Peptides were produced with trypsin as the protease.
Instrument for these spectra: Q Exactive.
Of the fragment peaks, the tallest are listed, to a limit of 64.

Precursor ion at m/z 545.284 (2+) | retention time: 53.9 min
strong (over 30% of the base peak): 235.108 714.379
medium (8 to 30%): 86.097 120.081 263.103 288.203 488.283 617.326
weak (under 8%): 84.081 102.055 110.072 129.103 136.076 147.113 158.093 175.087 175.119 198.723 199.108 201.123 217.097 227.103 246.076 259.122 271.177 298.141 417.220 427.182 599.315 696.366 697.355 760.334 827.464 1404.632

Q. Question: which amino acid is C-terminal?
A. It is arginine (R).

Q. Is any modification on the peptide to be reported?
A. No reportable modification.

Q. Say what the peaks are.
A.
ion	m/z
L/I immonium	86.097
E immonium	102.055
F immonium	120.081
y1-NH3	158.093
y1	175.119
int. PE-CO	199.108
int. PE	227.103
a2	235.108
b2	263.103
y2-NH3	271.177
y2	288.203
int. PEA	298.141
int. PEAE	427.182
y4	488.283
y5-H2O	599.315
y5	617.326
y6-H2O	696.366
y6-NH3	697.355
y6	714.379
y7	827.464

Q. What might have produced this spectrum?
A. DFLPEAEIR (0.99)

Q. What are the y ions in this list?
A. y1, y2, y4, y5, y6 and y7.

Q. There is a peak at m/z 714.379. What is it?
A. You are looking at y6 at m/z 714.379, which corresponds to the last 6 residues (PEAEIR), charge 1+.

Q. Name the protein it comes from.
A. Histidine--tRNA ligase (hisS, A0AAE6M688, Treponema phagedenis), residues 15 to 23.

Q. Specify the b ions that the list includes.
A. b2.